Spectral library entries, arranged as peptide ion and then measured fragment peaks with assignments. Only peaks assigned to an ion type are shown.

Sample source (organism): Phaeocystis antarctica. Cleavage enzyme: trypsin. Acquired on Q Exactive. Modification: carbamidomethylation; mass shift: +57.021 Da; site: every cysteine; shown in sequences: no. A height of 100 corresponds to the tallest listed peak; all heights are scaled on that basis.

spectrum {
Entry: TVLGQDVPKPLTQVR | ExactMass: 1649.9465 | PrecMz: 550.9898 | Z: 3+
mz	int	label
173.128	100	a(2)
938.575	66	y(8)
713.428	32	y(6)
726.423	29	y(13)++ 13C
201.123	28	b(2)
725.921	21	y(13)++
301.113	20	int. GQD
226.154	20	int. PK
175.119	19	y(1)
414.196	15	int. LGQD
669.383	14	y(12)++
244.092	7	int. QD
186.087	6	int. GQ
469.791	6	y(8)++
185.164	5	int. VL-CO
616.372	5	y(5)
143.117	5	int. LG-CO
171.113	5	int. LG
299.171	5	int. LGQ
519.328	4	y(9)++
1152.682	3	y(10)
215.139	3	int. LT
841.518	3	y(7)
197.128	3	int. VP
169.133	2	int. VP-CO
213.159	2	int. VL
215.102	2	int. DV
503.293	2	y(4)
183.112	2	b(2)-H2O
632.357	2	y(11)-NH3++
158.092	2	y(1)-NH3
343.163	2	int. QDV
}
Est. probability: 0.99